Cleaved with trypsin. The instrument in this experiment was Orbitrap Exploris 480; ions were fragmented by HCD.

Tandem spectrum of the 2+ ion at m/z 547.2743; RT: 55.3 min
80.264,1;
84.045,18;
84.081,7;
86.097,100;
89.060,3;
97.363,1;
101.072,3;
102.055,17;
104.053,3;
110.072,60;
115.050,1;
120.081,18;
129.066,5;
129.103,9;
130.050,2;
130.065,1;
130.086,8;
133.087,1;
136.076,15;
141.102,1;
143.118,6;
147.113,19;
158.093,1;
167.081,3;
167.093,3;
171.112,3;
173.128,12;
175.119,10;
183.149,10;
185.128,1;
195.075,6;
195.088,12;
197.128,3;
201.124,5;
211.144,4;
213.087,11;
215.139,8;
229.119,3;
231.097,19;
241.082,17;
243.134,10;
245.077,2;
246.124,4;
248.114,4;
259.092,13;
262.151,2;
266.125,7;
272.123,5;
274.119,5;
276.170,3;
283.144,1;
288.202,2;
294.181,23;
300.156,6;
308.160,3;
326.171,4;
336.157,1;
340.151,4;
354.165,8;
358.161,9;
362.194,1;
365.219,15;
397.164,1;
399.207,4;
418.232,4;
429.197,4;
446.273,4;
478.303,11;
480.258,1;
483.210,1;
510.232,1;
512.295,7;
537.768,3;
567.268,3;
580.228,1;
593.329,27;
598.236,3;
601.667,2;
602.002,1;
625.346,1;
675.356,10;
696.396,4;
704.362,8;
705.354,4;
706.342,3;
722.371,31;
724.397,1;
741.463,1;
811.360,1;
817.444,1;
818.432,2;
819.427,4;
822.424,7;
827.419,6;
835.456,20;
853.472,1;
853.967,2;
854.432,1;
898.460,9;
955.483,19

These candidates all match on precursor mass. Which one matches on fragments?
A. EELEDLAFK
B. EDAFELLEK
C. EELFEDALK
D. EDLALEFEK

Best fit: A
Matching the b and y ions to the spectrum gives 9 for A, 2 for B, 5 for C and 4 for D.

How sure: 99%
Interpreted peaks: 86.097 -> Imm-L/I, 722.371 -> y6, 593.329 -> y5, 294.181 -> y2, 835.456 -> y7, 231.097 -> a2, 147.113 -> y1, 84.045 -> Imm-E-H2O, 120.081 -> Imm-F, 102.055 -> a1, 241.082 -> b2-H2O, 365.219 -> y3, 259.092 -> b2, 478.303 -> y4, 243.134 -> int EL, 129.103 -> y1-H2O, 358.161 -> int LED, 704.362 -> y6-H2O, 354.165 -> b3-H2O, 130.086 -> y1-NH3, 215.139 -> int EL-CO, 84.081 -> Imm-K-NH3, 300.156 -> int DLA, 201.124 -> int DL-CO, 340.151 -> int LED-H2O, 429.197 -> int EDLA, 418.232 -> y7++, 598.236 -> b5-H2O, 229.119 -> int DL, 276.170 -> y2-H2O, 818.432 -> y7-NH3, 245.077 -> int ED, 185.128 -> int LA, 483.210 -> b4-H2O, 817.444 -> y7-H2O